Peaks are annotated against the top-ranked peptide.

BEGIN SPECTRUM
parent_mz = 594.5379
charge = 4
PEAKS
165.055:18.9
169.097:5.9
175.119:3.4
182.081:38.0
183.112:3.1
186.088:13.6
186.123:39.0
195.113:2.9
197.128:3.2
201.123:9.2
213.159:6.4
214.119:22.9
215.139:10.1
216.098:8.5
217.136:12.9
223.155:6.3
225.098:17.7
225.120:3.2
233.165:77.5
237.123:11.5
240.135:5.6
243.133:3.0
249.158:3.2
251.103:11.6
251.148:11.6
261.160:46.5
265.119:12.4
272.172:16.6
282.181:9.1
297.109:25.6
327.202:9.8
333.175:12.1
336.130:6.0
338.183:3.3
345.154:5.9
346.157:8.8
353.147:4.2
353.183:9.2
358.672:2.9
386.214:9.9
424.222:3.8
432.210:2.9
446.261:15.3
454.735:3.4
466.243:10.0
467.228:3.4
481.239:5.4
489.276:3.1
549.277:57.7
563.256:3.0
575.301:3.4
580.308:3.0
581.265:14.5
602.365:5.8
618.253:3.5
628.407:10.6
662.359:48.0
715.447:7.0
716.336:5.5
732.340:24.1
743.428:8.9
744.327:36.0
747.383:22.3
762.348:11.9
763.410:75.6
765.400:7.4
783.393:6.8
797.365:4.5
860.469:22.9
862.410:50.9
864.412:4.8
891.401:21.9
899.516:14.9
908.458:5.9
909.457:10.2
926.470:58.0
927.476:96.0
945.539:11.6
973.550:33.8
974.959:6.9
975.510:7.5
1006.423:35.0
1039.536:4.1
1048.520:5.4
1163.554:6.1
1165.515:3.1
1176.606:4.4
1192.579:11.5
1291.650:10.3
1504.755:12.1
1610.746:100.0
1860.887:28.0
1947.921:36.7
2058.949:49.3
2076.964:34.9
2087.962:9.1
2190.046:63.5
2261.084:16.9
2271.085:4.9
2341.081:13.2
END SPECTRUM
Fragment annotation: y(14) = 1610.746 | y(19) = 2190.046 | y(15)++ = 862.410 | y(18)-H2O = 2058.949 | y(17) = 1947.921 | y(18) = 2076.964 | y(16) = 1860.887 | y(13)++ = 732.340 | b(7)-H2O = 747.383 | y(20) = 2261.084 | y(4) = 446.261 | b(2) = 186.088 | y(3) = 333.175 | y(14)-NH3++ = 797.365 | y(5) = 575.301 | internal-SHI = 338.183
Proposed sequence: NALESHIFGVRDEMNSELGEK - very strong
Theoretical neutral mass: 2374.1223 Da
Mass error: +0.1 ppm
Matched intensity: 28%
Bonds covered: 11 of 20
Protein match: Hypoxia up-regulated protein 1 (NEMVEDRAFT_v1g172038, A7SM46)
Taxon: Nematostella vectensis
Neutral mass: 2374.122 Da
Stretches of unproven order: G9-S16, G19-K21

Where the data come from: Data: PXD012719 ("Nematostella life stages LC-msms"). The sample was prepared from Nematostella vectensis. Proteolytic enzyme: trypsin. Instrument used: Q Exactive. Fragment peaks have been charge-reduced to 1+ wherever their charge could be determined.